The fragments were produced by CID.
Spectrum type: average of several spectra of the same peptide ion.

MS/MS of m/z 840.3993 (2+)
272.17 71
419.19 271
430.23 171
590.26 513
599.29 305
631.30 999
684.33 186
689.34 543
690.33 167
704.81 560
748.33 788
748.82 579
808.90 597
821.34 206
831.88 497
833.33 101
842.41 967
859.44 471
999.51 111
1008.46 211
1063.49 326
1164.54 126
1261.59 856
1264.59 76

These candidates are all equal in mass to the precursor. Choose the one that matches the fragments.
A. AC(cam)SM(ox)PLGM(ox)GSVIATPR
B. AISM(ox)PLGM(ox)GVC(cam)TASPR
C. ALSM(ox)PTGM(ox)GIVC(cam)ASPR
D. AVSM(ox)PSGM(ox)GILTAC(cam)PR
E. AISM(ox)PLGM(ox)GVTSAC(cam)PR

C fits best. b and y ions that find a matching peak: 1 for A, 8 for B, 12 for C, 1 for D and 8 for E.

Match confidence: 0.99
Fragment matches: {"419.19": "b4", "430.23": "y4", "590.26": "y5", "599.29": "b6-H2O", "631.30": "y12^2+", "689.34": "y6", "704.81": "y13^2+", "748.33": "y14^2+", "748.82": "y14^2+ M+1", "821.34": "b8", "831.88": "precursor-NH3^2+", "842.41": "y8-NH3", "859.44": "y8", "1063.49": "y10", "1164.54": "y11", "1261.59": "y12"}